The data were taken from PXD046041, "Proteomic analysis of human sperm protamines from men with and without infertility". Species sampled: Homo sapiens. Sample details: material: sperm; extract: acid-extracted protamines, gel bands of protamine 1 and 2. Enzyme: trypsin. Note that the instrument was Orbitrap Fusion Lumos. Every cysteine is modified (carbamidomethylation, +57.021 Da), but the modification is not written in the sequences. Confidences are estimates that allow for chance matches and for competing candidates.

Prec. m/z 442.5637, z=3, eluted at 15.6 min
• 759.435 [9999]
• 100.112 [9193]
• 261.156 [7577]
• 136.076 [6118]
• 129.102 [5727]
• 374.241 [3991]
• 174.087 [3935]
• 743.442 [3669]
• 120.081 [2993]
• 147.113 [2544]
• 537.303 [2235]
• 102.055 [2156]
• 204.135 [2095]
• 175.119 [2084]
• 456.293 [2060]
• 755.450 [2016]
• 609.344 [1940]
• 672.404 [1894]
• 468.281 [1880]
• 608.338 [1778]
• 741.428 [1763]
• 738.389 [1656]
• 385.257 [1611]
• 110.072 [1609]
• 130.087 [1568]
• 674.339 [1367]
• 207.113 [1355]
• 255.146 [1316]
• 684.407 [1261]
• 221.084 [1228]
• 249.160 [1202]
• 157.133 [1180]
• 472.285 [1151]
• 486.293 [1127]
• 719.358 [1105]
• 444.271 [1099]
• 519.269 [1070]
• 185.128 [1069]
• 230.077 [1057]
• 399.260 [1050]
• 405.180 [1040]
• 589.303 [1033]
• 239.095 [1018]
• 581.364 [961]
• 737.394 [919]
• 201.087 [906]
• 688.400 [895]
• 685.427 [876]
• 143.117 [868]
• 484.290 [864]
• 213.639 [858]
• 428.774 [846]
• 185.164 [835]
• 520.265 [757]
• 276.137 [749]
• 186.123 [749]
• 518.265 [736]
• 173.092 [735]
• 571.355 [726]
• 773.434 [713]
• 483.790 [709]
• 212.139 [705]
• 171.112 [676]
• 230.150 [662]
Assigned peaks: {"y1 +K": 147.113, "y2 +G": 204.135, "y3 +G": 261.156, "y4 +L": 374.241, "y5 +Y": 537.303, "y6 +A": 608.338, "b2 +M(ox)K": 276.137, "b3 +E": 405.180, "b4 +I": 518.265, "b5 +A": 589.303, "y1-H2O": 129.102, "y1-NH3": 130.087, "y2-H2O": 186.123, "b2-CH4SO": 212.139, "immonium E": 102.055, "immonium Y": 136.076}
Interpretation: M(ox)KEIAEAYLGGK, probability 99%
PTMs: oxidation on M1
Formula: C58H96N14O19S
Calculated monoisotopic mass: 1324.6697 Da
Precursor error: -0.3 ppm
Intensity explained: 34%
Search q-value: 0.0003
Observed mass: 1324.669 Da
Order not fixed by the main ion series: M1-K2